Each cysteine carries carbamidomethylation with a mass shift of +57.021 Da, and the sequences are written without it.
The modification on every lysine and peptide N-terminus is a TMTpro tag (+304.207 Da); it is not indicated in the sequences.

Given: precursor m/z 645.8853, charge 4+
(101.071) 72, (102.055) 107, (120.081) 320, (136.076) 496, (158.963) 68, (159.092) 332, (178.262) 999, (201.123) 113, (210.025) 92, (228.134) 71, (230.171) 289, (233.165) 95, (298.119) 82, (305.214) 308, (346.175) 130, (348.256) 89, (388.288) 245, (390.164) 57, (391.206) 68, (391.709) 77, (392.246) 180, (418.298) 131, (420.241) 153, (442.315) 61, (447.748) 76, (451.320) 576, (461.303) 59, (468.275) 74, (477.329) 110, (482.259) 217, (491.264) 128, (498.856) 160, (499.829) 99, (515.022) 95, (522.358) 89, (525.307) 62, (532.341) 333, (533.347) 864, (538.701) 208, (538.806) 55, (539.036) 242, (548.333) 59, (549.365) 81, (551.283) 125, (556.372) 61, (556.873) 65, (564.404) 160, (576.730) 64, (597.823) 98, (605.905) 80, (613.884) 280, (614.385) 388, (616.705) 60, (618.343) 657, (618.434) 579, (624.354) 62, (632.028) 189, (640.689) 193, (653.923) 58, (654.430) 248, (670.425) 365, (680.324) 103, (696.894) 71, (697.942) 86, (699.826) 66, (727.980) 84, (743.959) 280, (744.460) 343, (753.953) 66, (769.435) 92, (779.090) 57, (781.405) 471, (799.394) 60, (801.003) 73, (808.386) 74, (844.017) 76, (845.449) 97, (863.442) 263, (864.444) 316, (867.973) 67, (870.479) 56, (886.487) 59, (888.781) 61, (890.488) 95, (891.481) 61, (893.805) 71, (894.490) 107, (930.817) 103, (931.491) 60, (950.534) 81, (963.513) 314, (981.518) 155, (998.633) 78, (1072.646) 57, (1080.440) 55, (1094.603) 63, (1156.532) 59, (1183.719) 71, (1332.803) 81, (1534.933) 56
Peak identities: y1+ (451.32), y2+ (564.40), y3++ (498.86), y4++ (556.37), y5++ (613.88), y6++ (670.43), y7++ (743.96), y9++ (844.02), b1+ (392.25), b3+ (618.34), b4+ (781.41), b5+ (894.49), b6+ (981.52), b7+ (1094.60), b6-H2O+ (963.51), a2+ (461.30), PEY internal (390.16), immonium E (102.06), immonium F (120.08), immonium Y (136.08), whole tag (305.21), y4++ M+1 (556.87), y5++ M+1 (614.39), y7++ M+1 (744.46)
First choice: SPEYLSLFIDDKLK
Confidence in the match: 99%
Modifications: only the fixed ones
Elemental formula: C102[13C]21H197N19[15N]6O33
Theoretical neutral mass: 2579.5032 Da
Bond coverage: 12 of 13
Residues the ladder does not order: P2-E3

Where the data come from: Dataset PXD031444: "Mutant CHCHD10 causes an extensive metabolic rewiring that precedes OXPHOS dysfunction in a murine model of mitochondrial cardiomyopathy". The sample comes from Mus musculus. Recorded for this sample: material: heart. Protease for the digest: trypsin. Instrument and fragmentation method: Orbitrap Fusion Lumos, HCD.